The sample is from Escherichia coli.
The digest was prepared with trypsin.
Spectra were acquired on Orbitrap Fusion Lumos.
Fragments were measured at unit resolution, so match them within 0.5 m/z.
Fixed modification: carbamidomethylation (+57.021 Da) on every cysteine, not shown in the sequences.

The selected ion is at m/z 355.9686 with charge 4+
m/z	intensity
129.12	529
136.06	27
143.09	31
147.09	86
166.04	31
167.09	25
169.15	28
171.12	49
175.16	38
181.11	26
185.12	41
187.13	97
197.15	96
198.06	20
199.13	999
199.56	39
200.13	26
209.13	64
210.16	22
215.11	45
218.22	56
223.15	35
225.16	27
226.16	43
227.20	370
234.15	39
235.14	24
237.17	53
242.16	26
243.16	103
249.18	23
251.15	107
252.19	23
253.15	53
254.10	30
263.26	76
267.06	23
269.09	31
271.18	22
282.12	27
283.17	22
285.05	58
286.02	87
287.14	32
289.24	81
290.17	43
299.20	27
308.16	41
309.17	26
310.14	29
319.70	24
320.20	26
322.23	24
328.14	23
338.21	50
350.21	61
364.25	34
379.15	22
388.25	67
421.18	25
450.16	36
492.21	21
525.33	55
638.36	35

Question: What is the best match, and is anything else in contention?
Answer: EIKPTTILHVAAK
Confidence: 99%
Lower-ranked matches: nothing close

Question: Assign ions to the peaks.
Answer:
129.12  y1-H2O
147.09  y1
215.11  a2
218.22  y2
225.16  b2-H2O
243.16  b2
251.15  y7+++
289.24  y3
388.25  y4
525.33  y5

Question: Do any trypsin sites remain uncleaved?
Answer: There are none.

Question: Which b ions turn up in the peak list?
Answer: b2.